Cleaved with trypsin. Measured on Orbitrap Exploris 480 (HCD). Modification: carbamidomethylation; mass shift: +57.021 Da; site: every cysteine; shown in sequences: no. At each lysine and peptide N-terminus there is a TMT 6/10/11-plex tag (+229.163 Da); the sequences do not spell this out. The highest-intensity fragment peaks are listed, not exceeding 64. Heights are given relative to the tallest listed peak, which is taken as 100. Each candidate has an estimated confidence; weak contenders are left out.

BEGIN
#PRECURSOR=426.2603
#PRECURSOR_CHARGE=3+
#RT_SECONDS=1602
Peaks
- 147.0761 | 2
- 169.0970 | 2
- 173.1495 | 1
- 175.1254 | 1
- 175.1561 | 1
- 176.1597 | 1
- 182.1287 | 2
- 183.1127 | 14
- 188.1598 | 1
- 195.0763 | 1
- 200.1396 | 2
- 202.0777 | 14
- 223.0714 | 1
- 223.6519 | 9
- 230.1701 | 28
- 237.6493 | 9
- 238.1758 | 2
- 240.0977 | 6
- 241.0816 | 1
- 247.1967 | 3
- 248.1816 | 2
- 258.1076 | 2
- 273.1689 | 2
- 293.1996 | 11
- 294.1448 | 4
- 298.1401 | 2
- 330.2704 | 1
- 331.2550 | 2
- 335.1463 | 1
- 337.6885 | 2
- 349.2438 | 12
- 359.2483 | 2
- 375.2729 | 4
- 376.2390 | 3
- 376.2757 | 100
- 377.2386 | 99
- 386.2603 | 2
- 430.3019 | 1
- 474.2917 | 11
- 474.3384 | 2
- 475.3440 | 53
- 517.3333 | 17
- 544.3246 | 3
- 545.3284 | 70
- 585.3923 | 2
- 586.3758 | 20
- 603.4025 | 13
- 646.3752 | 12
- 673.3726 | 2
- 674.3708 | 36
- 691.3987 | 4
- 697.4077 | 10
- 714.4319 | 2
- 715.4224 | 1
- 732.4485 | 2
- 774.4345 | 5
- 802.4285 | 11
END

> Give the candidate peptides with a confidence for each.
FPAEQVK
P(correct): 0.99
Next best: none close

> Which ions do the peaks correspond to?
169.0970,int PA
230.1701,intact tag
238.1758,y2²⁺
240.0977,int EQ-H2O
258.1076,int EQ
298.1401,int PAE
349.2438,a1
359.2483,y1-NH3
376.2757,y1
377.2386,b1
474.2917,b2
475.3440,y2
517.3333,a3
545.3284,b3
585.3923,y3-H2O
586.3758,y3-NH3
603.4025,y3
646.3752,a4
674.3708,b4
714.4319,y4-H2O
715.4224,y4-NH3
732.4485,y4
774.4345,a5
802.4285,b5

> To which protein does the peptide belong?
Cyclohex-1-ene-1-carbonyl-CoA dehydrogenase (AOB46_04740, A0A0N0IXF9, Chryseobacterium indologenes), residues 37 to 43; number of other genes with the same peptide: 5.

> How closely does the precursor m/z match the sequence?
Using the theoretical m/z of 426.2604, one obtains an error of -0.2 ppm.

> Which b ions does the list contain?
b1, b2, b3, b4 and b5.

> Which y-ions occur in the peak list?
y1, y2, y3 and y4.